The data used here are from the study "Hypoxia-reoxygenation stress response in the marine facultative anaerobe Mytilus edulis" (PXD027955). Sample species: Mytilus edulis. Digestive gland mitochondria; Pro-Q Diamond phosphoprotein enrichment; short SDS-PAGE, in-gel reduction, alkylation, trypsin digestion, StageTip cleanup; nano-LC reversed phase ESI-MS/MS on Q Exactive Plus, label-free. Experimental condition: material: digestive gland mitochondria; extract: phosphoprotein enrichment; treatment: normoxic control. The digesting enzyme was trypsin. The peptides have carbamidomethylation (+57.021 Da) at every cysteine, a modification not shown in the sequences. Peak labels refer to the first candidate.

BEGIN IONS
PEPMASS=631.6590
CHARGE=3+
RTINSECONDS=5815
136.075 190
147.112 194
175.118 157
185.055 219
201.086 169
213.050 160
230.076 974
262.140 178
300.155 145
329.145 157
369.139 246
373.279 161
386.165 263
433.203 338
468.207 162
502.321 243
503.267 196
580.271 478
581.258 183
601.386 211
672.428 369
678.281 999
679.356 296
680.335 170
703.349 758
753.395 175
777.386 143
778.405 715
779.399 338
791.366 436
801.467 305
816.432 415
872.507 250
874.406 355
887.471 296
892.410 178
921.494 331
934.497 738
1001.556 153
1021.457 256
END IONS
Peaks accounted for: 147.112 is y1+ +K, 373.279 is y3+ +LL, 502.321 is y4+ +E, 601.386 is y5+ +V, 672.428 is y6+ +A, 801.467 is y7+ +E, 872.507 is y8+ +A, 1001.556 is y9+ +E, 678.281 is b5+, 791.366 is b6+ +I, 892.410 is b7+ +T, 1021.457 is b8+ +E, 874.406 is b7-H2O+, 300.155 is int EAV, 136.075 is Imm-Y
Ranking:
1) NYREDITEAEAVELLK - 99%
Modified residues: none | Precursor mass error: +1.3 ppm | Backbone bonds with an ion: 10 of 15 | Source protein: Proteasome subunit beta (MEDL_53670, A0A8S3UC60) | Position in protein: 146-161 | Species: Mytilus edulis | Observed mass: 1891.955 Da | Order not shown by the fragments: N1-D5